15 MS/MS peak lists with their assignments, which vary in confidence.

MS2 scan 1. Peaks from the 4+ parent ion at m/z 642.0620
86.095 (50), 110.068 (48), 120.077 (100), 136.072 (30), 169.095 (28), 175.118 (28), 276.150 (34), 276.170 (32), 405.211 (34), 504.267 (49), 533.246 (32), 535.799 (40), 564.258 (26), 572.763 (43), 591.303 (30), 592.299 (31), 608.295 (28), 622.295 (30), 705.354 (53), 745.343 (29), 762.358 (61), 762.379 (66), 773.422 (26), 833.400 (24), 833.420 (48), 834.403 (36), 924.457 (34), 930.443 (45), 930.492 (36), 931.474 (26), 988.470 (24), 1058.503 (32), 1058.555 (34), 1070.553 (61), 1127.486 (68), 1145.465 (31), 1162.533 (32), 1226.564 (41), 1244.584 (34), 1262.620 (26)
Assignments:
m/z 86.095: imm(L/I)
m/z 175.118: y1
m/z 276.170: y2
m/z 405.211: b3
m/z 572.763: b10-H2O++
m/z 591.303: y5
m/z 622.295: b11-H2O++
m/z 705.354: y6
m/z 745.343: y7-NH3
m/z 762.379: y7
m/z 833.420: y8
m/z 1058.503: y11
m/z 1162.533: b10
Proposed sequence: QYLVFHDGDSVVFAGPAGNSVETR
Confidence: very likely, 90%
Close rivals: none found
Calculated monoisotopic mass: 2564.2296 Da
Precursor mass error: -4.2 ppm
Precursor neutral mass: 2564.219 Da

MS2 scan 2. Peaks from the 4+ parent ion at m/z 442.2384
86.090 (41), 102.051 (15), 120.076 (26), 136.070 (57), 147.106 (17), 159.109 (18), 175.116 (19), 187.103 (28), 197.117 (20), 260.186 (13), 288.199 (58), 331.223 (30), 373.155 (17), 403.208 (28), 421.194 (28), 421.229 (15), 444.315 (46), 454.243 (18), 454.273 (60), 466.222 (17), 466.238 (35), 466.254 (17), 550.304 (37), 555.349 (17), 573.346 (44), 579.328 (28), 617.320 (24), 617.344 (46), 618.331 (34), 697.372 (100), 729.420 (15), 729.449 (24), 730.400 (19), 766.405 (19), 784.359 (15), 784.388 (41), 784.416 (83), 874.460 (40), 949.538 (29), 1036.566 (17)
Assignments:
m/z 444.315: y4
m/z 454.273: b4
m/z 555.349: y5-H2O
m/z 617.320: b5
m/z 729.449: y7
m/z 730.400: b6
m/z 874.460: b8
m/z 949.538: y9
m/z 1036.566: y10
Proposed sequence: KEPVYLSGYGVELAIK
Confidence: very likely, 90%
Close rivals: none found
Calculated monoisotopic mass: 1764.9662 Da
Precursor mass error: -23.6 ppm
Precursor neutral mass: 1764.924 Da

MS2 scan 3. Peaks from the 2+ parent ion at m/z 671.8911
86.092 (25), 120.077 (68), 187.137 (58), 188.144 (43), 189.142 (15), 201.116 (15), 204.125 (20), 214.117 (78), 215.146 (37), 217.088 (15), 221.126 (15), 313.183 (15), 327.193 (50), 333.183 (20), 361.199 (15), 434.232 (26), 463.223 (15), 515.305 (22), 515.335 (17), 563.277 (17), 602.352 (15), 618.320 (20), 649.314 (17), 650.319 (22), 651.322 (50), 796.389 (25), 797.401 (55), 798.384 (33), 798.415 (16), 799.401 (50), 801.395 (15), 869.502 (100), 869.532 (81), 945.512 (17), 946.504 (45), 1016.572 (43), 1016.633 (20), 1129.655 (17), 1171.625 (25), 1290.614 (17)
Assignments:
m/z 214.117: b2
m/z 602.352: y6
m/z 869.502: y9
m/z 1016.572: y10
m/z 1129.655: y11
Proposed sequence: VNLFPGLSPSALK
Confidence: very likely, 90%
Close rivals: none found
Calculated monoisotopic mass: 1341.7656 Da
Precursor mass error: +1.5 ppm
Precursor neutral mass: 1341.768 Da

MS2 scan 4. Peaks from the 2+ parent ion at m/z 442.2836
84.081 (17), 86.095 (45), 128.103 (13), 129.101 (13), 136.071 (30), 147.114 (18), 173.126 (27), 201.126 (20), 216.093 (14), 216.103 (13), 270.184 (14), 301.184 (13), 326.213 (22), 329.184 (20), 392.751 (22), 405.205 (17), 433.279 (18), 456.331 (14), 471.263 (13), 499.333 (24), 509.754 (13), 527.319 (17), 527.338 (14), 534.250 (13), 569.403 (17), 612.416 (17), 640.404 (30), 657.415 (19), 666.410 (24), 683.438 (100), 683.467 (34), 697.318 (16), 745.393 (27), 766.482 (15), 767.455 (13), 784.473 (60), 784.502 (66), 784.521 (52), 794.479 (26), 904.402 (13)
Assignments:
m/z 84.081: imm(K-NH3)
m/z 86.095: imm(L/I)
m/z 129.101: y1-H2O
m/z 147.114: y1
m/z 173.126: a2
m/z 201.126: b2
m/z 433.279: precursor-H2O++
m/z 569.403: y5
m/z 666.410: y6-NH3
m/z 683.438: y6
Proposed sequence: TVNIPVLK
Confidence: long shot, 35%
Close rivals: something unlisted [likely, 65%]
Precursor neutral mass: 882.553 Da

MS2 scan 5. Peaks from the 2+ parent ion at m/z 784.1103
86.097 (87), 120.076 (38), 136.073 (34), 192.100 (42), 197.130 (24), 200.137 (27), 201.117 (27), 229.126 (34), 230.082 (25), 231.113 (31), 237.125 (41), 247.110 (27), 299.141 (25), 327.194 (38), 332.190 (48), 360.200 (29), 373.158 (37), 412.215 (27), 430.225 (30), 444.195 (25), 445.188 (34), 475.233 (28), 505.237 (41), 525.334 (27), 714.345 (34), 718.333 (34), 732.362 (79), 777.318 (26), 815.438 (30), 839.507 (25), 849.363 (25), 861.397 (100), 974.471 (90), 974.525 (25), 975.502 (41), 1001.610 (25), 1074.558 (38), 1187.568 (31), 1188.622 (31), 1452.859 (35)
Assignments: none made
Proposed sequence: no confident match
Precursor neutral mass: 1566.206 Da

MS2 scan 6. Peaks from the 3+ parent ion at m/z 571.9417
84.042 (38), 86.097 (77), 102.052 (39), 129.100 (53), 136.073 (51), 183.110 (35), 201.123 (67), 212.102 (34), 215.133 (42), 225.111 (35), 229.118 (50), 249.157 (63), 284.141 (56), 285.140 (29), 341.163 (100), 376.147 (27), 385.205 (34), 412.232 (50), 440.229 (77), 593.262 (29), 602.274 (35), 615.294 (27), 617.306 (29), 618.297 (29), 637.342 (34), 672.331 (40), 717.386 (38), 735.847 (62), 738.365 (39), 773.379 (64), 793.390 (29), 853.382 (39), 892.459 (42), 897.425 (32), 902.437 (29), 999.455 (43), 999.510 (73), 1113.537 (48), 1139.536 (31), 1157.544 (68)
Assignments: none made
Proposed sequence: none found
Precursor neutral mass: 1712.803 Da

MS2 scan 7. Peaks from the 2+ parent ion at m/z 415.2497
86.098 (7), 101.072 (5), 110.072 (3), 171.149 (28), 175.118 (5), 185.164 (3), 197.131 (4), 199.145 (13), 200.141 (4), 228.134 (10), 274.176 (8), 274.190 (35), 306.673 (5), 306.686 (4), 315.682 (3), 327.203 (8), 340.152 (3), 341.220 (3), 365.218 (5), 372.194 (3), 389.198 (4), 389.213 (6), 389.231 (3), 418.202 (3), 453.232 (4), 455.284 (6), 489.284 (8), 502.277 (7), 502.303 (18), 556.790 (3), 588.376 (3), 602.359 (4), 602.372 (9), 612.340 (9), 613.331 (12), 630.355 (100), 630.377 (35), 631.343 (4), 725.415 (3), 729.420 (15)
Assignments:
m/z 86.098: imm(L/I)
m/z 101.072: imm(Q)
m/z 171.149: a2
m/z 175.118: y1
m/z 199.145: b2
m/z 200.141: VQ-CO internal
m/z 228.134: VQ internal
m/z 274.190: y2
m/z 306.673: y5-H2O++
m/z 315.682: y5++
m/z 327.203: b3
m/z 341.220: VQL internal
m/z 365.218: y6++
m/z 372.194: y3-NH3
m/z 389.213: y3
m/z 502.303: y4
m/z 612.340: y5-H2O
m/z 613.331: y5-NH3
m/z 630.355: y5
m/z 729.420: y6
Proposed sequence: VVQLDVR picked at isotope +1
Confidence: very likely, 90%
Close rivals: none found
Calculated monoisotopic mass: 827.4865 Da
Precursor neutral mass: 828.485 Da (M+1 peak)

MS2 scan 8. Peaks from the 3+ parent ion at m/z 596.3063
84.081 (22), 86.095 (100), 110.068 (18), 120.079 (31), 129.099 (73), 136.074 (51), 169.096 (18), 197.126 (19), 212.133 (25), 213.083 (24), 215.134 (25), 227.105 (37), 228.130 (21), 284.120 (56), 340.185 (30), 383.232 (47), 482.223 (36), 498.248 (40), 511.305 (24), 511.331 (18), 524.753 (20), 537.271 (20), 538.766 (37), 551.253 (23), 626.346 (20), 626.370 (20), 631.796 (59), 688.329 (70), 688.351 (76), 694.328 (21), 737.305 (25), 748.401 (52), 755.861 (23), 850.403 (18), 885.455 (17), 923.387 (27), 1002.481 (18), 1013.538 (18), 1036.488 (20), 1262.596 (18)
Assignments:
m/z 84.081: imm(K-NH3)
m/z 86.095: imm(L/I)
m/z 136.074: imm(Y)
m/z 498.248: y3
m/z 885.455: b7
Proposed sequence: KTERC[Carbamidomethyl]PLLYQWHR
Confidence: long shot, 30%
Close rivals: something unlisted [likely, 70%]
Precursor neutral mass: 1785.897 Da

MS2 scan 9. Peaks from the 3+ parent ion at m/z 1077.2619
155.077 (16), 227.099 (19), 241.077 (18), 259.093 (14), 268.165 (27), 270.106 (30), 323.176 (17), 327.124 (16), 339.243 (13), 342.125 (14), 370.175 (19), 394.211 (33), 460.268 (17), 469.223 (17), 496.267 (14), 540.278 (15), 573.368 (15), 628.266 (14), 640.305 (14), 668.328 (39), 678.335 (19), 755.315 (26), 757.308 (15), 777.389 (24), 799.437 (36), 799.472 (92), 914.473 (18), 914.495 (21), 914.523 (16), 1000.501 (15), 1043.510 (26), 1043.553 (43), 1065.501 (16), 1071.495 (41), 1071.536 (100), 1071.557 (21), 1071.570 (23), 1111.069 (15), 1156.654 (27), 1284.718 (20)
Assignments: none made
Proposed sequence: no reliable match
Precursor neutral mass: 3228.764 Da

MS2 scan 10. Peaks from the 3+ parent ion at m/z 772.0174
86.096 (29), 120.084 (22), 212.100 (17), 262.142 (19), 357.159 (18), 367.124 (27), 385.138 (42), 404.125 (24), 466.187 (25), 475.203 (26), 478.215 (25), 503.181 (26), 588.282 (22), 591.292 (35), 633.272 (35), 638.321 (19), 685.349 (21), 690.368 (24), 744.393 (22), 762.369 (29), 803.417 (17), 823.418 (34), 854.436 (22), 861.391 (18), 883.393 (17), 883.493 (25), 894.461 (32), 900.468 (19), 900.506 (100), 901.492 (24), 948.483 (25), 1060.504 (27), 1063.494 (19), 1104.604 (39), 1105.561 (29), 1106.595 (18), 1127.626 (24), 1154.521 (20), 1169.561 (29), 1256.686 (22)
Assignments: none made
Proposed sequence: unidentified
Precursor neutral mass: 2313.030 Da

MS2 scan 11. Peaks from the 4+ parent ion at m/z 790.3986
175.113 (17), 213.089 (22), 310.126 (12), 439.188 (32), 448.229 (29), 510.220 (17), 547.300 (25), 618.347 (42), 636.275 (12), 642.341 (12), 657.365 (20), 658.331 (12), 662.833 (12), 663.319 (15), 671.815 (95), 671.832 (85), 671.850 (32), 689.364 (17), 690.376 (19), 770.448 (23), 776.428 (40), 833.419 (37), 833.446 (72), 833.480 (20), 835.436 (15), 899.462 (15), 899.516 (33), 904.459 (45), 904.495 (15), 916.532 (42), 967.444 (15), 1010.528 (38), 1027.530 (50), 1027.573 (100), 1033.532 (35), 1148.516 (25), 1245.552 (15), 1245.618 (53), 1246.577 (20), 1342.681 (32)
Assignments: none made
Proposed sequence: no reliable match
Precursor neutral mass: 3157.565 Da

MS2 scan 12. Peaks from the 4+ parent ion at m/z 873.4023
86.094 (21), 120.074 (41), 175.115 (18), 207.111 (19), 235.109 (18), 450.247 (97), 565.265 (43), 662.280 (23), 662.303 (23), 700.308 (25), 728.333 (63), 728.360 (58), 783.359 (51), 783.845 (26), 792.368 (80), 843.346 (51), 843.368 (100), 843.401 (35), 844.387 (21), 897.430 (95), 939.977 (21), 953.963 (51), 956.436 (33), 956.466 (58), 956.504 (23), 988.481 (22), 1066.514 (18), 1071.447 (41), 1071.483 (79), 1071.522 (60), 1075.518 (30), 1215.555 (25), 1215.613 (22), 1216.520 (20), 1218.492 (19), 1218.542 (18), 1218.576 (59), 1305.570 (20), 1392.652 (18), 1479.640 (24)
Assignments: none made
Proposed sequence: unidentified
Precursor neutral mass: 3489.580 Da

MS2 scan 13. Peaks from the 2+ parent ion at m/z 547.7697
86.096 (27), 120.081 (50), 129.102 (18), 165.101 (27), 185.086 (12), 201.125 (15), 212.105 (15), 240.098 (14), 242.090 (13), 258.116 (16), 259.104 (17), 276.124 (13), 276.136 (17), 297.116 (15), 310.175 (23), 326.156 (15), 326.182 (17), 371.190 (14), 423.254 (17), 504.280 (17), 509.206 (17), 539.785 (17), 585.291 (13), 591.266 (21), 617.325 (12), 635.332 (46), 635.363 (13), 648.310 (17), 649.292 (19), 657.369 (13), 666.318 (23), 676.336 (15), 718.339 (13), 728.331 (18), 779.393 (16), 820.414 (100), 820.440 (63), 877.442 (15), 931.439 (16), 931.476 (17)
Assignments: none made
Proposed sequence: unassigned
Precursor neutral mass: 1093.525 Da

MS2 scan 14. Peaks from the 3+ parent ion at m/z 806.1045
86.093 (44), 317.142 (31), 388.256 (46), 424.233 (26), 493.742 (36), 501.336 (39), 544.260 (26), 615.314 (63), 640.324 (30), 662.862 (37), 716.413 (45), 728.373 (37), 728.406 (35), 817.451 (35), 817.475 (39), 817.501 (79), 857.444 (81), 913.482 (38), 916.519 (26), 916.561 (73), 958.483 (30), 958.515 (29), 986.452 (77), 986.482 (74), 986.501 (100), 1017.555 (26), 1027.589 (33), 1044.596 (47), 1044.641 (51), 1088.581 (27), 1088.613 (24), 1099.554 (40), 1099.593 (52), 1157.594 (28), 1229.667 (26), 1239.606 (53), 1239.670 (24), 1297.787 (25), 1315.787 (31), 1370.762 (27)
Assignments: none made
Proposed sequence: no confident match
Precursor neutral mass: 2415.292 Da

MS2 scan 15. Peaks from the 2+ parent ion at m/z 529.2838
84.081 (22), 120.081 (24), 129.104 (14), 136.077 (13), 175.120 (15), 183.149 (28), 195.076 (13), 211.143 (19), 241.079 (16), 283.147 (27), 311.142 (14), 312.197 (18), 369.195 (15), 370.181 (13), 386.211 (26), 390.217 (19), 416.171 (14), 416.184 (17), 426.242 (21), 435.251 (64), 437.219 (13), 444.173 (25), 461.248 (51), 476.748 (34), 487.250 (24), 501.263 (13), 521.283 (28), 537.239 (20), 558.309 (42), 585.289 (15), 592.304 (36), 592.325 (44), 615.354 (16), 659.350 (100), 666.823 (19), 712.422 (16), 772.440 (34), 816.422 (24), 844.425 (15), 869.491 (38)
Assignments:
m/z 175.120: y1
m/z 312.197: TPL internal
m/z 369.195: y4-NH3
m/z 386.211: y4
m/z 426.242: y9-H2O++
m/z 435.251: y9++
m/z 558.309: y6
m/z 659.350: y7
m/z 772.440: y8
m/z 869.491: y9
Proposed sequence: STPLTATPGGR
Confidence: very likely, 95%
Close rivals: none found
Calculated monoisotopic mass: 1056.5564 Da
Precursor mass error: -3.1 ppm
Precursor neutral mass: 1056.553 Da

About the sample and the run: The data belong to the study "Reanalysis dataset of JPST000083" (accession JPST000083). Organism of origin: Homo sapiens. Proteolysis was carried out with trypsin. Instrument for these spectra: TripleTOF 5600.